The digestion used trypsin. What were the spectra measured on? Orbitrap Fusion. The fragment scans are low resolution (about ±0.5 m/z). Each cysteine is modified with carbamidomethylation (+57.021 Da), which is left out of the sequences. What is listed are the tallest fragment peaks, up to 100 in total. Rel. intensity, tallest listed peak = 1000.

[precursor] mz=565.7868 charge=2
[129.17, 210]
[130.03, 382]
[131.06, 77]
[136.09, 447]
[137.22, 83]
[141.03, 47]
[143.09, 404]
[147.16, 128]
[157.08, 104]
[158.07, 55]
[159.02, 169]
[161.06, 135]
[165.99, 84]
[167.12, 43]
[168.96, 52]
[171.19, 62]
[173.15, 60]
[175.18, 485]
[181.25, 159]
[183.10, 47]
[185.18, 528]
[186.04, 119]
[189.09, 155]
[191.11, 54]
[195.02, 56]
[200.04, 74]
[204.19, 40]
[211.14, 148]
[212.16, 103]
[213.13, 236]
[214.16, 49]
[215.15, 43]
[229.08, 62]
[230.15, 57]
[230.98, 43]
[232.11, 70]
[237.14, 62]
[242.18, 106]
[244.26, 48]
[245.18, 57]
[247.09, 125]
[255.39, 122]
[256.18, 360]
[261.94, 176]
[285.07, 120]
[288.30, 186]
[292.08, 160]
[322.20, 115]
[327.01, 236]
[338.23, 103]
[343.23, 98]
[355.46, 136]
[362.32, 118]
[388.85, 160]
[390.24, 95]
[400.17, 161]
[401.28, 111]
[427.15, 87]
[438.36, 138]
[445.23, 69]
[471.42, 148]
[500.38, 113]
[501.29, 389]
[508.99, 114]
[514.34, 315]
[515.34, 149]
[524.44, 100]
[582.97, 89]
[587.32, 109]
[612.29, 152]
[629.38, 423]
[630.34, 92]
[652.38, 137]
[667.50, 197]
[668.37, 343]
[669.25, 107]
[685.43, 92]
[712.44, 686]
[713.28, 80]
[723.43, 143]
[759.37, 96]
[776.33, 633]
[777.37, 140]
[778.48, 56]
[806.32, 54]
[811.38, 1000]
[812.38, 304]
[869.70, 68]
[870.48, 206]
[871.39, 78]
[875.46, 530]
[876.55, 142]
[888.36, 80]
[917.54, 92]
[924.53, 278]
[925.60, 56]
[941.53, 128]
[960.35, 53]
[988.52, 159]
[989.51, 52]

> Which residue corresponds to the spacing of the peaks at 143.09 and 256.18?
Peak-to-peak difference 113.09; matches leucine or isoleucine (L/I), residue mass 113.08.

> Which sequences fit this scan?
AAIVM(ox)QYYR, 0.99

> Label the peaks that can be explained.
m/z 175.18: y1
m/z 338.23: y2
m/z 501.29: y3
m/z 629.38: y4
m/z 776.33: y5
m/z 388.85: y5 2+
m/z 875.46: y6
m/z 438.36: y6 2+
m/z 988.52: y7
m/z 143.09: b2
m/z 256.18: b3
m/z 759.37: y5-NH3
m/z 612.29: y4-NH3 or b6-H2O
m/z 136.09: imm(Y)
m/z 777.37: y5 isotope
m/z 876.55: y6 isotope
m/z 989.51: y7 isotope